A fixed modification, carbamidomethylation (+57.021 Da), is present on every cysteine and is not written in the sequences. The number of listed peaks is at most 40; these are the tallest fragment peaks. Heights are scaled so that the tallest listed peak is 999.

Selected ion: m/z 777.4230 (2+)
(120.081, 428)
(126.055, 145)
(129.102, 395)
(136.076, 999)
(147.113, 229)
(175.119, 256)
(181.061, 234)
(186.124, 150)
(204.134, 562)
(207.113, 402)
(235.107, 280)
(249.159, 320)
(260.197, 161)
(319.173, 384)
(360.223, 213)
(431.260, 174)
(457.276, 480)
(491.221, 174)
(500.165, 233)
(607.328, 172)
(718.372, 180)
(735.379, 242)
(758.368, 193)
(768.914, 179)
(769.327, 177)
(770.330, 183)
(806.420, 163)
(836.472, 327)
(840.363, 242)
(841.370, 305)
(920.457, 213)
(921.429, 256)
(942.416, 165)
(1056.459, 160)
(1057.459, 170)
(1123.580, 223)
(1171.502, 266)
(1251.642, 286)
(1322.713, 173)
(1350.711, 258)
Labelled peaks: y1 147.11, y2 204.13, y4 360.22, y5 431.26, y8 718.37, b7 836.47, b10 1123.58, b12 1251.64, b13 1350.71, y1-H2O 129.10, y2-H2O 186.12, a13 1322.71, precursor-NH3++ 768.91
Sequence: RQNNPILTGEAGVGK [fairly confident]
Modifications: none; Theoretical neutral mass: 1552.8322 Da; Share of listed intensity explained: 31%; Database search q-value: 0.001; Residues the ladder does not order: R1-L7, T8-E10

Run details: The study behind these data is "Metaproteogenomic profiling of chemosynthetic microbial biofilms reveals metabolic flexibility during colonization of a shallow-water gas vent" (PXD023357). Sample conditions: organism: microbial mat metagenome (Epsilon- and Gammaproteobacteria); material: filamentous microbial biofilm; setting: shallow-water marine gas vent, about 3 m depth; extract: total protein, Laemmli buffer and urea, in-gel trypsin digest; method: label-free nanoLC-MS/MS, C18, Q Exactive HF, data-dependent acquisition. The protein sample was treated with trypsin for digestion.